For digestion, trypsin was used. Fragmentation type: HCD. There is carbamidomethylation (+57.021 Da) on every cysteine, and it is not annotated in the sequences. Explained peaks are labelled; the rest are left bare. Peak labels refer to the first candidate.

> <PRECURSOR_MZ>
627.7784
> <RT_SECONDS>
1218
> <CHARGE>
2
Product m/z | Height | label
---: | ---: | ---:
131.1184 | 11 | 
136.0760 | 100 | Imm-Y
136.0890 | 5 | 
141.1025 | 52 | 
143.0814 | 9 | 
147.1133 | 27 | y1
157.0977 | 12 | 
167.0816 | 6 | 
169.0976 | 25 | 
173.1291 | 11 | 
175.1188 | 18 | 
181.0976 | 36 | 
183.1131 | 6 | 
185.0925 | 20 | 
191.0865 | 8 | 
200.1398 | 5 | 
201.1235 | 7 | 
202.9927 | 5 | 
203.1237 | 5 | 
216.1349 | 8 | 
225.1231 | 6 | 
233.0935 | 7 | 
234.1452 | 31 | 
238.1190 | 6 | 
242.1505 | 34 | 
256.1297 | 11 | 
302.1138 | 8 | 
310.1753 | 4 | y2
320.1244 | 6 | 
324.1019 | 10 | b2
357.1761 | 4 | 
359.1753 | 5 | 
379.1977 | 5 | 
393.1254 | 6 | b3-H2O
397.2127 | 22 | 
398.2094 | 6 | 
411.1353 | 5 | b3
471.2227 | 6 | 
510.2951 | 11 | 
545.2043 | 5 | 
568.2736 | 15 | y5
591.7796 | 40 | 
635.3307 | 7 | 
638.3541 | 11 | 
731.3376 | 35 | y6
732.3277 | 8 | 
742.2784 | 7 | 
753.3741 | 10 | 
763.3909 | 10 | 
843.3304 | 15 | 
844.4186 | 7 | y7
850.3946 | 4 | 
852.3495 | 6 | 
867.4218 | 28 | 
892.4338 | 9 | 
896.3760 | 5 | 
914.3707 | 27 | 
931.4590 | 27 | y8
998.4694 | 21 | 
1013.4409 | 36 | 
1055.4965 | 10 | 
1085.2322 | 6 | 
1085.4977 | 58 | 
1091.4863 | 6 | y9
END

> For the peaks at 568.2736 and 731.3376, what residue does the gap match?
Delta = 163.0640; match: tyrosine (Y) (residue mass 163.0633).

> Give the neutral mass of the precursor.
1253.542 Da, which is the difference m/z − 1.00728 multiplied by 2.

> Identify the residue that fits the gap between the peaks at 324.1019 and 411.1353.
Observed difference: 87.0334. Matching residue: serine (S). Residue mass: 87.0320.

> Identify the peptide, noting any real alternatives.
YCSIYGSNYK
How sure: confident, 99%
Likely also present: APSMNDQLYSK, charge 2, m/z 627.30; its peaks: 169.0976 is b2; 234.1452 is y2; 256.1297 is b3; 510.2951 is y4; 638.3541 is y5; 753.3741 is y6; 867.4218 is y7; 998.4694 is y8; 1085.4977 is y9